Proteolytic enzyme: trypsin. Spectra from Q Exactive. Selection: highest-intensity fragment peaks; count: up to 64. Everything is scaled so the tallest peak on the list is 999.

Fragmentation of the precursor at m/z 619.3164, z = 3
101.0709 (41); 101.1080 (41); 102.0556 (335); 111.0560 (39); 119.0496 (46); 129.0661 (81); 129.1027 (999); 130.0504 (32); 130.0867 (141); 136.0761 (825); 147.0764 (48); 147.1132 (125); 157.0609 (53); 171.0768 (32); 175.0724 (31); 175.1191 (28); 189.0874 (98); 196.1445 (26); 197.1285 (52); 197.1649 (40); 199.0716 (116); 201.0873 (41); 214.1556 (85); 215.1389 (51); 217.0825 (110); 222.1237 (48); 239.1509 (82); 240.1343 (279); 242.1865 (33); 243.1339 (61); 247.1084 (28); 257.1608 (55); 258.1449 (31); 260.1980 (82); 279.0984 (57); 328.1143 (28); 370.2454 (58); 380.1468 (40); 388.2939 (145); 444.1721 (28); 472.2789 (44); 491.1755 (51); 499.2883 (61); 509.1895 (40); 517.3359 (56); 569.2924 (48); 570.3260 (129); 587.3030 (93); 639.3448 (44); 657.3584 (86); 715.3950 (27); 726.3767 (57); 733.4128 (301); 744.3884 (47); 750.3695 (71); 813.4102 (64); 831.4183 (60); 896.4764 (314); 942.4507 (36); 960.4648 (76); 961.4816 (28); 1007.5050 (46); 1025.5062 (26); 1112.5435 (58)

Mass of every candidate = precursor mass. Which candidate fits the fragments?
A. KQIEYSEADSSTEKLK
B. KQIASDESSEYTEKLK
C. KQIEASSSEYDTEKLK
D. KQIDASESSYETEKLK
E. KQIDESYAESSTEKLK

C, that is, KQIEASSSEYDTEKLK. Matches (b and y ions) = 7 for A, 6 for B, 16 for C, 6 for D and 6 for E.

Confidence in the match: 99%
Annotated peaks:
* 101.07 = immonium Q
* 101.11 = a1
* 102.06 = immonium E
* 129.10 = y1-18
* 130.09 = y1-17
* 136.08 = immonium Y
* 147.08 = SS-28 internal
* 147.11 = y1
* 157.06 = SS-18 internal
* 175.07 = SS internal
* 189.09 = SE-28 internal
* 199.07 = SE-18 internal
* 201.09 = EA internal
* 215.14 = IE-28 internal
* 217.08 = SE internal
* 239.15 = b2-18
* 240.13 = b2-17
* 242.19 = y2-18
* 243.13 = IE internal
* 257.16 = b2
* 258.14 = EK internal
* 260.20 = y2
* 279.10 = YD internal
* 370.25 = b3
* 380.15 = SEY internal
* 388.29 = y3
* 472.28 = TEKL internal
* 499.29 = b4
* 509.19 = EYDT internal
* 517.34 = y4
* 570.33 = b5
* 639.34 = b6-18
* 657.36 = b6
* 715.40 = y6-18
* 726.38 = b7-18
* 733.41 = y6
* 744.39 = b7
* 813.41 = b8-18
* 831.42 = b8
* 896.48 = y7
* 942.45 = b9-18
* 960.46 = b9
* 1007.51 = y8-18
* 1025.51 = y8
* 1112.54 = y9